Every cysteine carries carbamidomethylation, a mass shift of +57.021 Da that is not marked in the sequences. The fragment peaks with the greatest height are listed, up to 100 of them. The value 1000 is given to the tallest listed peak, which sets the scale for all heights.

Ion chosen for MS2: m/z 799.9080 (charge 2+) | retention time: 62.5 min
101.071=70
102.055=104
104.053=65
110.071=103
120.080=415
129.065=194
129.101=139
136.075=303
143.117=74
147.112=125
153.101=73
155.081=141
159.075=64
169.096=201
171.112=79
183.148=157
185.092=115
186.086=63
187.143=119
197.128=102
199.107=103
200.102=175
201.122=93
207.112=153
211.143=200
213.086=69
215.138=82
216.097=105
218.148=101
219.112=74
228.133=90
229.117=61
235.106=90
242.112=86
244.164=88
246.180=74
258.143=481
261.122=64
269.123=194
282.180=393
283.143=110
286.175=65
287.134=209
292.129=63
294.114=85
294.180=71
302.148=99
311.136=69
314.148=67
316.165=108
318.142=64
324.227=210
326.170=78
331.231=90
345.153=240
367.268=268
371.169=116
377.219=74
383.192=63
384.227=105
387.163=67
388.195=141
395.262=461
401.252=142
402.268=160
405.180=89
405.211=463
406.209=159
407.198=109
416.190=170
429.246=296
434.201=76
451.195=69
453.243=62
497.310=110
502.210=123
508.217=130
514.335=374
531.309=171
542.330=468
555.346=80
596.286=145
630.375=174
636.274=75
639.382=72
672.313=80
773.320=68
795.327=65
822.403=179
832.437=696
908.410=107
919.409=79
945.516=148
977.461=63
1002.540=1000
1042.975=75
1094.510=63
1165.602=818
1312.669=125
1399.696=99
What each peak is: 101.071 a2, 102.055 immonium E, 120.080 immonium F, 129.065 b2, 129.101 y1-H2O, 136.075 immonium Y, 147.112 y1, 200.102 b3, 201.122 y2-NH3, 216.097 internal GAS, 218.148 y2, 258.143 internal GIS, 269.123 b4-H2O, 287.134 b4, 331.231 y3, 402.268 y4, 406.209 a5, 416.190 b5-H2O, 434.201 b5, 531.309 y5, 630.375 y6, 636.274 b7-H2O, 832.437 y8, 945.516 y9, 1002.540 y10, 1165.602 y11, 1312.669 y12, 1399.696 y13
Proposed sequence: AGASFYGISDVEALAK (firm)
Molecular formula: C72H111N17O24; Calculated monoisotopic mass: 1597.7988 Da; Error: +1.7 ppm; Backbone bonds with an ion: 13 of 15; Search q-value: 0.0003; Protein: Uncharacterized protein LOC116297910 (LOC116297910, A0A6P8I3Q6); Position in protein: 519-534; Neutral mass: 1597.801 Da

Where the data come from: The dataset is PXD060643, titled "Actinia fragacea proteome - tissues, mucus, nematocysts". Species sampled: Actinia fragacea. Recorded for this sample: extract: SDT buffer protein extract, trypsin digest. The digest was prepared with trypsin. Instrument used: Q Exactive HF.